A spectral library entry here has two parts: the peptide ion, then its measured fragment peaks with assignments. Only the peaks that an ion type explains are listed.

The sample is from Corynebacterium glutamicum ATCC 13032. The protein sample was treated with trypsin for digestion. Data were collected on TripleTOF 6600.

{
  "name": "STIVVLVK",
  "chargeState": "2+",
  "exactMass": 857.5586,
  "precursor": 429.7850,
  "mz": [129.104,130.088,147.113,161.093,171.075,189.089,228.174,246.183,284.160,312.230,359.268,425.311,458.336,557.405,670.482],
  "intensity": [31,36,58,47,12,19,10,48,19,100,32,16,43,32,16],
  "ion": ["y1-H2O","y1-NH3","y1","a2","b2-H2O","b2","y2-H2O","y2","b3-H2O","internal-IVV","y3","internal-IVVL","y4","y5","y6"]
}
Posterior probability: 99%